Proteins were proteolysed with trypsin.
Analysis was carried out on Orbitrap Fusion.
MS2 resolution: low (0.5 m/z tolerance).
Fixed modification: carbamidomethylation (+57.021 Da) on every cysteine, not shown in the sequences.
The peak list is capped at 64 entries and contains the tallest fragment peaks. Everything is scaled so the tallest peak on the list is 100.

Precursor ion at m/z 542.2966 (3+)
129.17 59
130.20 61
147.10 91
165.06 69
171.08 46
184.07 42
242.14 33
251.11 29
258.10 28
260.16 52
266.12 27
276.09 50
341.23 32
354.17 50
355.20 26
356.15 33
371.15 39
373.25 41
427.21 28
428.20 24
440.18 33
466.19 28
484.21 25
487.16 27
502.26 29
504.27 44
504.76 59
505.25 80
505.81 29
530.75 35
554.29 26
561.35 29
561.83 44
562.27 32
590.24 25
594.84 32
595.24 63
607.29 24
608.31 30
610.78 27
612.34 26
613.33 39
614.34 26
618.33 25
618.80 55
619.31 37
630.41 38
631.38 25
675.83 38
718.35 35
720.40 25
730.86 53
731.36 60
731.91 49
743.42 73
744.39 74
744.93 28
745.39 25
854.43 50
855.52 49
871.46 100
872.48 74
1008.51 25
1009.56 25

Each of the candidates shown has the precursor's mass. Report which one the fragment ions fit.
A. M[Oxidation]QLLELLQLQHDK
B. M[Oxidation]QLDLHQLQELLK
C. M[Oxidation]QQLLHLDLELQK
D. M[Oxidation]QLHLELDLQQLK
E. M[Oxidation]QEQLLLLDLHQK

Best fit: B
A count of matched b and y ions gives 8 for A, 16 for B, 7 for C, 8 for D and 5 for E.

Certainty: firm, 99%
Annotation: 147.10 = y1; 242.14 = y2-H2O; 258.10 = b2-H2O; 260.16 = y2; 276.09 = b2; 371.15 = b3-H2O; 373.25 = y3; 427.21 = y7-H2O^2+; 484.21 = y4-H2O; 487.16 = b4-NH3; 502.26 = y4; 504.27 = b4; 505.25 = y8^2+; 561.83 = y9^2+; 562.27 = b9^2+; 612.34 = y5-H2O; 618.80 = y10^2+; 630.41 = y5; 675.83 = y11^2+; 743.42 = y6; 871.46 = y7; 1008.51 = y8